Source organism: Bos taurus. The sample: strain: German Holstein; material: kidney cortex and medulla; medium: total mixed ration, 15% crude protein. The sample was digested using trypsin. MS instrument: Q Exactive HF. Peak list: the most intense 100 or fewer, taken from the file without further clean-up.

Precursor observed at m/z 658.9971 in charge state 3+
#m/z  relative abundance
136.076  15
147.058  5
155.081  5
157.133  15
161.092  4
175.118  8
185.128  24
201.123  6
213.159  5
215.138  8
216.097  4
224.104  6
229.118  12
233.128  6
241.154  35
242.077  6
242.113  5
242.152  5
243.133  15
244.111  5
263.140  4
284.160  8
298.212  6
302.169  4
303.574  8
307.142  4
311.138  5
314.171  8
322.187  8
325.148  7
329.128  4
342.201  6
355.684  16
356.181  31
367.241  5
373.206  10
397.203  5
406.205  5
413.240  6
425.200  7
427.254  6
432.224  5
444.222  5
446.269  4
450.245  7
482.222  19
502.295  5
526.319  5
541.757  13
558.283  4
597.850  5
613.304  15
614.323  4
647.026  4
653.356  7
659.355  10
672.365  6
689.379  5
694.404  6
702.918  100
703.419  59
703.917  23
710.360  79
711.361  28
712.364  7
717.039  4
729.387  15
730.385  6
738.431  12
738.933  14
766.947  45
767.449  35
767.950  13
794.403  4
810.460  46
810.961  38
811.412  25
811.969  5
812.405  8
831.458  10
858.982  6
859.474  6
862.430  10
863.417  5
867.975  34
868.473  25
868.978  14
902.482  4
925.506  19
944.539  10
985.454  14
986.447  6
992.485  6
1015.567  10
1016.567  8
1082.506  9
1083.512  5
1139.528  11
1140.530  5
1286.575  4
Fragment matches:
136.076,immonium Y
157.133,a(2)
175.118,y(1)
185.128,b(2)
298.212,b(3)
314.171,int(ALE)
322.187,y(2)
329.128,int(GPC[Propionamide])
342.201,int(LEV)
355.684,y(5)++
397.203,y(6)-H2O++
406.205,y(6)++
413.240,int(ALEV)
427.254,b(4)
450.245,y(3)
526.319,b(5)
541.757,y(8)++
613.304,y(4)
689.379,b(6)
710.360,y(5)
711.361,y(5) isotope
712.364,y(5) 2nd isotope
811.412,y(6)
985.454,y(7)
1082.506,y(8)
1083.512,y(8) isotope
1139.528,y(9)
1140.530,y(9) isotope
First choice: LALEVYFGPC[Propionamide]TPYQFR
Probability correct: 99%
Could also be: n/a
Explained intensity: 28%
Bonds covered: 14 of 15
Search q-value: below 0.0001
Organism: Bos taurus
Stretches of unproven order: L1-A2